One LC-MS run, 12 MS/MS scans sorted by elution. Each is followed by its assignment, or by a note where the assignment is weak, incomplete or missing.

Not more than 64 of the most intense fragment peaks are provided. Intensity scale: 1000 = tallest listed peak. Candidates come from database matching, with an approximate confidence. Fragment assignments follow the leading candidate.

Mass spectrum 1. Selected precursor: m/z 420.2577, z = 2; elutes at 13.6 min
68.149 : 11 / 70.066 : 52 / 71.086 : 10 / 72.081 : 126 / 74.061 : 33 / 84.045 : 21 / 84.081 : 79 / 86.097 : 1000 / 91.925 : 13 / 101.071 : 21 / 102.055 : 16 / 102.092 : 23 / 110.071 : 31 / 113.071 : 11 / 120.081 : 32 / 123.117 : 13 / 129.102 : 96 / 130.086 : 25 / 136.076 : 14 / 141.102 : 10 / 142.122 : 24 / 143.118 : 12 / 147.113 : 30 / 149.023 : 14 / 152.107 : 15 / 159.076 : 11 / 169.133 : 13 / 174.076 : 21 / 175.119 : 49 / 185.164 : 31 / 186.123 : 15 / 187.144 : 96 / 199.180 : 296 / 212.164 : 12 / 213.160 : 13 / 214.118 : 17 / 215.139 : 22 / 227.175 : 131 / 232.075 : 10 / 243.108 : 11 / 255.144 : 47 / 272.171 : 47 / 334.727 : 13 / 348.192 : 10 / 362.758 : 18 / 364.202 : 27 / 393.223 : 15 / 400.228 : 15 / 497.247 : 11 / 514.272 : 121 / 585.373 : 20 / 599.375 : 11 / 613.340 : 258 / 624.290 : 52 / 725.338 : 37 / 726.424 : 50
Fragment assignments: 175.119: y1 +R, 272.171: y2 +P, 400.228: y3 +Q, 514.272: y4 +N, 613.340: y5 +V, 726.424: y6 +L, 227.175: b2 +LL, 255.144: y2-NH3, 497.247: y4-NH3, 199.180: a2, 185.164: internal-LV-CO, 186.123: internal-VN-CO, 213.160: internal-LV, 214.118: internal-VN, 243.108: internal-NQ, 70.066: immonium P, 72.081: immonium V, 84.045: immonium Q-NH3, 86.097: immonium L/I, 101.071: immonium Q
Proposed peptide: LLVNQPR
Match confidence: secure, 98%
Explained intensity: 72%
Bond coverage: 6 of 6
From protein: Aldo/keto reductase (Cst_c25490, L7VSZ9)

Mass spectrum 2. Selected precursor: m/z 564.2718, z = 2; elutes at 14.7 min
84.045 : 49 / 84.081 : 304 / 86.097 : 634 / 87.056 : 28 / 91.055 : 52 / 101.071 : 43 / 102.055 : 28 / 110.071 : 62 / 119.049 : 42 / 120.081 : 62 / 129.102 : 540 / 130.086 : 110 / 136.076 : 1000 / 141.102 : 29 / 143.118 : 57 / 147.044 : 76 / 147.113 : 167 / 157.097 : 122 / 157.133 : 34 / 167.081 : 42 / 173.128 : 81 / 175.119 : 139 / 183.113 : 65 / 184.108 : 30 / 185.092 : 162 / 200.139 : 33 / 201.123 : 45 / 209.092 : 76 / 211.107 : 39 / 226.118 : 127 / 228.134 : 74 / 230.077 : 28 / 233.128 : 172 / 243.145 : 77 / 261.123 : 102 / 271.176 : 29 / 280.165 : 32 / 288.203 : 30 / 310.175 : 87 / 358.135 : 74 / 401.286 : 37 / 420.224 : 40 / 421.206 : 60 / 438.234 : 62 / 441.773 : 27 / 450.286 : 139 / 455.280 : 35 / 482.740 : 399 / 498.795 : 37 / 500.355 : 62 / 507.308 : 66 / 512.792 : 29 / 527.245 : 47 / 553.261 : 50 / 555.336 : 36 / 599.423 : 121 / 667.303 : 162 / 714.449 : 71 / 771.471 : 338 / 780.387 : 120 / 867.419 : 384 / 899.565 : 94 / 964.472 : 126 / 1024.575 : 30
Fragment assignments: no ion series assigned
Proposed peptide: unknown

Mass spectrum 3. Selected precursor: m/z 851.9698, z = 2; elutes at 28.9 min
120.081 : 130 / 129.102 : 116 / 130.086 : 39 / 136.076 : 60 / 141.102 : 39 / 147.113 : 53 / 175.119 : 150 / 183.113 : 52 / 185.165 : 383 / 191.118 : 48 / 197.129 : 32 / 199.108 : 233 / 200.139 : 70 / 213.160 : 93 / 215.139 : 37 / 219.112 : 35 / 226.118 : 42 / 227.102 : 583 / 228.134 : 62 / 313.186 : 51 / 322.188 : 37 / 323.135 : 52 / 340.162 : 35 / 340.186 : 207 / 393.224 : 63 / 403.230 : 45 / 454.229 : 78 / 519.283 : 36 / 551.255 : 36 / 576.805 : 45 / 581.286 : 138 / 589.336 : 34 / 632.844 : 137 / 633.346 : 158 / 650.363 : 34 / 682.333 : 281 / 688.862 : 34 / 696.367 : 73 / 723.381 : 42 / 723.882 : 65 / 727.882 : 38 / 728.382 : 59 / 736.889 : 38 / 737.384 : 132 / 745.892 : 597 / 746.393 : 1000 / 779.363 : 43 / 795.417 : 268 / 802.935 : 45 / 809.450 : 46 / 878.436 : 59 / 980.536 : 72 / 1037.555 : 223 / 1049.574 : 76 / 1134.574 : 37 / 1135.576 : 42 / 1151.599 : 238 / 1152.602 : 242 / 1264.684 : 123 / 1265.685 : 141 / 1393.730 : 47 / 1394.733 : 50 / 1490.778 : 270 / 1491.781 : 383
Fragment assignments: no ion series assigned
Proposed peptide: unidentified

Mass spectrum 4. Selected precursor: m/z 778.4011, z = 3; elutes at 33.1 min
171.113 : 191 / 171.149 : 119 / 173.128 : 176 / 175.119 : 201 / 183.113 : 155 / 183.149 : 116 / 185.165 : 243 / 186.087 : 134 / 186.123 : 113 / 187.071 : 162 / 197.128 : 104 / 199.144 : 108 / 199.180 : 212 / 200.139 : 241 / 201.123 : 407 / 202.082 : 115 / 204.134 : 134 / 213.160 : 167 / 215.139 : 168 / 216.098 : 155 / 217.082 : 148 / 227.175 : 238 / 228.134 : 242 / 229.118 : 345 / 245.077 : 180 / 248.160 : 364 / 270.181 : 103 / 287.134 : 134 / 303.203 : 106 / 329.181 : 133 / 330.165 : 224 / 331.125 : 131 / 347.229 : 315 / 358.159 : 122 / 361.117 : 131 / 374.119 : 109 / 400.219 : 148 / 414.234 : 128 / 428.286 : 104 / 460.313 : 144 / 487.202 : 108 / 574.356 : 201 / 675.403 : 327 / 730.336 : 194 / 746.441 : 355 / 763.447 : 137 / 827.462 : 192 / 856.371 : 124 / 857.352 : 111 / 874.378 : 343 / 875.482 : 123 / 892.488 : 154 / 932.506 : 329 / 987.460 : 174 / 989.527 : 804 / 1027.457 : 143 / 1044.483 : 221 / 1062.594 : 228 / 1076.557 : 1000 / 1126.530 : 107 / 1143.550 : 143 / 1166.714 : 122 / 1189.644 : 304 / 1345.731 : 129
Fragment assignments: no ion series assigned
Proposed peptide: none found

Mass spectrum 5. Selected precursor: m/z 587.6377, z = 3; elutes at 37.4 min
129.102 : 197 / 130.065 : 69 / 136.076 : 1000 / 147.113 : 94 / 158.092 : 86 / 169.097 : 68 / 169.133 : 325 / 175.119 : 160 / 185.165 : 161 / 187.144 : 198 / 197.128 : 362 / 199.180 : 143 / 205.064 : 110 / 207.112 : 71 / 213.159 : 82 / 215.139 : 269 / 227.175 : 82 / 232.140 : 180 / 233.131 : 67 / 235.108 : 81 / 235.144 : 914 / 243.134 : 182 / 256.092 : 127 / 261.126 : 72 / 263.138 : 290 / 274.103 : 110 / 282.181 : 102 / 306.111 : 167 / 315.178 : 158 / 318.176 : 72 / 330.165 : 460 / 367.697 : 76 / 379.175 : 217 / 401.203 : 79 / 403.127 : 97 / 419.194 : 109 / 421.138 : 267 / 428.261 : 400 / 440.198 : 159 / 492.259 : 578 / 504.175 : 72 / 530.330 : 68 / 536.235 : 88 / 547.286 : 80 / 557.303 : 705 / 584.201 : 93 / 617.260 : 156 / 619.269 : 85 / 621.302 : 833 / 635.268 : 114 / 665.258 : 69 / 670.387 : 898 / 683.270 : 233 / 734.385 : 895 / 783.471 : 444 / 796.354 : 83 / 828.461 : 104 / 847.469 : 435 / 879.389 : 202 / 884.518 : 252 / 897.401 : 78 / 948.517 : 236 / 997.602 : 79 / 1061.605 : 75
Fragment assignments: no ion series assigned
Proposed peptide: unidentified

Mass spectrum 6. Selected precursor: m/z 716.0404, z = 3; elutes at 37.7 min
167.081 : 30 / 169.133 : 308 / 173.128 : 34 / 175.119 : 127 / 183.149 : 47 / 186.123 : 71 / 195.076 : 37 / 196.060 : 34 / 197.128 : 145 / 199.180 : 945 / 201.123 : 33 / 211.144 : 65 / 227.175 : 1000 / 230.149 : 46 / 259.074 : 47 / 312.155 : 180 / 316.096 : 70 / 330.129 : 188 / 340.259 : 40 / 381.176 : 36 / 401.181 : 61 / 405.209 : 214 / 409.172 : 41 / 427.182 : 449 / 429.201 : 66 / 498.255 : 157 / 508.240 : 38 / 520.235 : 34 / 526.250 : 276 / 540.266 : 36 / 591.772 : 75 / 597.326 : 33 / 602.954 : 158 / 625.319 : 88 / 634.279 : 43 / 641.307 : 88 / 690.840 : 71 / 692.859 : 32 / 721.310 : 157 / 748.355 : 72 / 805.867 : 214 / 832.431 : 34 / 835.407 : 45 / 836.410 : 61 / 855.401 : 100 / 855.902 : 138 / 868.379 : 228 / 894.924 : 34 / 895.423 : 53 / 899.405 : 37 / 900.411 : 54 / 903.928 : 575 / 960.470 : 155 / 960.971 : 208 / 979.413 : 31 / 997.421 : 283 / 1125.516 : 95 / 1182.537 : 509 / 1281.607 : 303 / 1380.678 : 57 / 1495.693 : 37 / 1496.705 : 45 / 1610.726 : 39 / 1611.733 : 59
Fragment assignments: no ion series assigned
Proposed peptide: not identified

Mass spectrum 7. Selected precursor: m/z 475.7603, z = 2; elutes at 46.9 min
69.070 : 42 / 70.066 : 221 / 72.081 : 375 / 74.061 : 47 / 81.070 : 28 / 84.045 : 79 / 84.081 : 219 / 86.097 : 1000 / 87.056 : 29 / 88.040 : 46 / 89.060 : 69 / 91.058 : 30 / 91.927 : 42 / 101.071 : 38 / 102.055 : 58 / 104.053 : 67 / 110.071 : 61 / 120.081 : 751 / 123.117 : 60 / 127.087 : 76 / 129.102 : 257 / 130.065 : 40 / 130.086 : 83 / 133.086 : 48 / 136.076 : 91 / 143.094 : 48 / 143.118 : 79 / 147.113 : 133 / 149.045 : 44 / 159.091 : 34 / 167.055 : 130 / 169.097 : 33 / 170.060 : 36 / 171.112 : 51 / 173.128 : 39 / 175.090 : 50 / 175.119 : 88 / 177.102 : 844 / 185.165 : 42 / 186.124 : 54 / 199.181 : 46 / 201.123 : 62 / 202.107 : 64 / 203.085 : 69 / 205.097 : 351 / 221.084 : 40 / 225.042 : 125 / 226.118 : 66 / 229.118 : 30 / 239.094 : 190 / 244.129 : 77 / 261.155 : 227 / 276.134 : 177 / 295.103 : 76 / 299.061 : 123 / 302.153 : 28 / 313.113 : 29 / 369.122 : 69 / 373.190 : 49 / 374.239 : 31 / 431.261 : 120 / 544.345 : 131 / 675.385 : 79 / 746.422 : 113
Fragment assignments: no ion series assigned
Proposed peptide: not identified

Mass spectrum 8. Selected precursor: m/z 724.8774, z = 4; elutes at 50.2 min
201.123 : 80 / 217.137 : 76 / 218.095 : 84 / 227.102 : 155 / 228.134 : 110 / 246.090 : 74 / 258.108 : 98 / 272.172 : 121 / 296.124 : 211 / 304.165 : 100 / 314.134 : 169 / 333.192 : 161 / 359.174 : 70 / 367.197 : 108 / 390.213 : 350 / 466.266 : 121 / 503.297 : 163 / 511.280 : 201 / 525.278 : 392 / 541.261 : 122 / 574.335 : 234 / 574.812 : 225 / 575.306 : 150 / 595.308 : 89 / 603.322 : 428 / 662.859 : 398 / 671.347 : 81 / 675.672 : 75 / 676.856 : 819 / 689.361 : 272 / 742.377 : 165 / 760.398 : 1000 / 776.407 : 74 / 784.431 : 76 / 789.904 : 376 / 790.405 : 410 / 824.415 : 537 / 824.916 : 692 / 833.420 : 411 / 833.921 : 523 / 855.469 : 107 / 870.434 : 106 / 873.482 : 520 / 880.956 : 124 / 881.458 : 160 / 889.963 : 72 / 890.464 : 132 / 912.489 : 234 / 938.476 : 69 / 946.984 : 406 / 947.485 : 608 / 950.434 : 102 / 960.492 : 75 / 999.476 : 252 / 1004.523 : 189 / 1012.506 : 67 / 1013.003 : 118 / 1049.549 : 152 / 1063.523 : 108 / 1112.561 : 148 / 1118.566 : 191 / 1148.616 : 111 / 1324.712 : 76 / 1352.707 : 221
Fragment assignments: no ion series assigned
Proposed peptide: not identified

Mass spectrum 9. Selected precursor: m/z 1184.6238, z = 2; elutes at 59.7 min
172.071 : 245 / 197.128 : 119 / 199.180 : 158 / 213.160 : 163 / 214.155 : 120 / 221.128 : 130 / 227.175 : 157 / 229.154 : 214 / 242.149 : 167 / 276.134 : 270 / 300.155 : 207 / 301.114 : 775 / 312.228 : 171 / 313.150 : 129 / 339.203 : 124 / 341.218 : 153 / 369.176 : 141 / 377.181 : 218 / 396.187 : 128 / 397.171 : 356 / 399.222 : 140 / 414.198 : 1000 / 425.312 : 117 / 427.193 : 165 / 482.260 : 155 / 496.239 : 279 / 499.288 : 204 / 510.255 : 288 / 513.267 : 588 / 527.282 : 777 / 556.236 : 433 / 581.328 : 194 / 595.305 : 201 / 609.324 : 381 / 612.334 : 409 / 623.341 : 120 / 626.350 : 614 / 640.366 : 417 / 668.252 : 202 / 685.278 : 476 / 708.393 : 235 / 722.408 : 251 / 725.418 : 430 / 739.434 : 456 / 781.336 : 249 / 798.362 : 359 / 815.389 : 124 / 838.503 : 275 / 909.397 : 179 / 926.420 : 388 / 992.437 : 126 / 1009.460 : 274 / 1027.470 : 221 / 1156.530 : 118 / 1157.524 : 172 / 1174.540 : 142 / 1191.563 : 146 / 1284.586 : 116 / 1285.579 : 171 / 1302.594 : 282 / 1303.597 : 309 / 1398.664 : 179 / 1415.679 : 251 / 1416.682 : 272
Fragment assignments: 229.154: y2 +LP, 227.175: b2 +II, 341.218: b3 +N, 527.282: b5 +GE, 640.366: b6 +I, 739.434: b7 +V, 838.503: b8 +V, 339.203: y3-H2O, 1415.679: y12-H2O, 510.255: b5-NH3, 623.341: b6-NH3, 722.408: b7-NH3, 199.180: a2, 499.288: a5, 300.155: internal-GEI, 301.114: internal-NGE, 312.228: internal-IVV, 313.150: internal-PTN, 377.181: internal-QTF, 399.222: internal-GEIV, 414.198: internal-INGE, 427.193: internal-PTNN, 556.236: internal-PTNNE, 685.278: internal-PTNNEE, 1416.682: y12-H2O M+1
Proposed peptide: IINGEIVVPTNNEELQTFQLP
Match confidence: probable, 90%
Explained intensity: 46%
Bond coverage: 7 of 20
From protein: Basic membrane protein family protein (COPRO5265_0859, B5Y8V0)

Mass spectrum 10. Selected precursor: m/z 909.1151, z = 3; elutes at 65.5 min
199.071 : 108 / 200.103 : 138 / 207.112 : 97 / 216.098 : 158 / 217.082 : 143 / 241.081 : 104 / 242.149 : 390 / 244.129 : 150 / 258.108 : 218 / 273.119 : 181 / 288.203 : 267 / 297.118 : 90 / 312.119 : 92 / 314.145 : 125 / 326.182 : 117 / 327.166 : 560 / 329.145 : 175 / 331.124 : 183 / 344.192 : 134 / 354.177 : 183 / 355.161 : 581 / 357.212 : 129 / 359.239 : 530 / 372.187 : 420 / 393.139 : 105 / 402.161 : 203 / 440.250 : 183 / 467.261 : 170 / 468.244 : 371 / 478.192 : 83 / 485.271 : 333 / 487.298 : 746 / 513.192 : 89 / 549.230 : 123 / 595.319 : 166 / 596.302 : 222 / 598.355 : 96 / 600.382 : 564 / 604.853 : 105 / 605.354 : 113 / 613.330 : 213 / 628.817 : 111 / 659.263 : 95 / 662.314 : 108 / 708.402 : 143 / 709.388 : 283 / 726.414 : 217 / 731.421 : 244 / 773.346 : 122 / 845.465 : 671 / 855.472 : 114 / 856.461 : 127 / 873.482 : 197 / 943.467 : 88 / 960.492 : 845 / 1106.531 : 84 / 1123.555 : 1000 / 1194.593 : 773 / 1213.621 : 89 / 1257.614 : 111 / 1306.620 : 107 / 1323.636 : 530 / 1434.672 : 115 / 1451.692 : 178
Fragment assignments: no ion series assigned
Proposed peptide: no peptide assigned

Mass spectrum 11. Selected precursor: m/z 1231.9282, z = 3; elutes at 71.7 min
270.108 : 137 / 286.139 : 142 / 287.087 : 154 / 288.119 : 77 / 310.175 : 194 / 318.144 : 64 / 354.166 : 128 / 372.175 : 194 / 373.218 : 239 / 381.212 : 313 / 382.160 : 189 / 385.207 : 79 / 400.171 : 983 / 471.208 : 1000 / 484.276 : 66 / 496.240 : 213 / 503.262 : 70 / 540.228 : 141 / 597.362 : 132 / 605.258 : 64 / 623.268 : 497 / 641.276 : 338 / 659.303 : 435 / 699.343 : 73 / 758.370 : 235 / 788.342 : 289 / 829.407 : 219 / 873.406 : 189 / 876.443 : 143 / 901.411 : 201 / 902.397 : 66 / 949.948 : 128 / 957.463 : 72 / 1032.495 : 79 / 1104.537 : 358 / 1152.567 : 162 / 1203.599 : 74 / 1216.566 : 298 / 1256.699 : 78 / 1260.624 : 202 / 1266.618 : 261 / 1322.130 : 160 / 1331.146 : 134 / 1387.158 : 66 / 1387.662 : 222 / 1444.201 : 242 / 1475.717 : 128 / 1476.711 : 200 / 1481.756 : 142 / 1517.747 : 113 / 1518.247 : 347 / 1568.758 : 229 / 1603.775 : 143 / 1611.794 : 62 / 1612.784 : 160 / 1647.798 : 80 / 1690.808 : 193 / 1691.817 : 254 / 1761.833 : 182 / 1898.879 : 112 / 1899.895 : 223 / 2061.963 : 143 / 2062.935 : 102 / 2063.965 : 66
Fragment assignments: no ion series assigned
Proposed peptide: no peptide assigned

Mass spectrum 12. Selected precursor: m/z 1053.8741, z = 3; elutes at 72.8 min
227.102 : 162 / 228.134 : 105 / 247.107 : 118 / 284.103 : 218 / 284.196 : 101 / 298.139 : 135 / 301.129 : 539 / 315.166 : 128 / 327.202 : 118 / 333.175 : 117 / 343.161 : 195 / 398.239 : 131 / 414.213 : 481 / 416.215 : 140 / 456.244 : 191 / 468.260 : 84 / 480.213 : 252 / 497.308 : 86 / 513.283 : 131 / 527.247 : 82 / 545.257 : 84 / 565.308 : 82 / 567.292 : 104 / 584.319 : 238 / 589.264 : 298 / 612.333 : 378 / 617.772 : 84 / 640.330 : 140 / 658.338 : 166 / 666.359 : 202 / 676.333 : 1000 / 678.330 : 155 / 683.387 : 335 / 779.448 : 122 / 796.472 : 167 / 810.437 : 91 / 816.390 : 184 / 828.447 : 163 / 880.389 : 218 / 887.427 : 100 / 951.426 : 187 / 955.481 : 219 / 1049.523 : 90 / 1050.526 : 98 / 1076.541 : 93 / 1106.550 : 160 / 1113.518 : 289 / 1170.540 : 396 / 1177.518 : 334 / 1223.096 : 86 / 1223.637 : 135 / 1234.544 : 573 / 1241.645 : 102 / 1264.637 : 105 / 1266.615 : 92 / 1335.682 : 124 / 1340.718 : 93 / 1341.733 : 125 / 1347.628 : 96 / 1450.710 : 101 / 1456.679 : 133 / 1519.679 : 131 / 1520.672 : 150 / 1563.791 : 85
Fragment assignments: no ion series assigned
Proposed peptide: no peptide assigned

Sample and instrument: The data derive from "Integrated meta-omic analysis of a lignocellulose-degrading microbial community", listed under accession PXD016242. Conditions of this sample: organism: SEM1b microbial consortium (Ruminiclostridium thermocellum, Coprothermobacter proteolyticus, Methanothermobacter thermautotrophicus and others); material: cells from culture; medium: spruce cellulose medium; time: 13 h. The digesting enzyme was trypsin. Instrument: Q Exactive (fragmentation by HCD).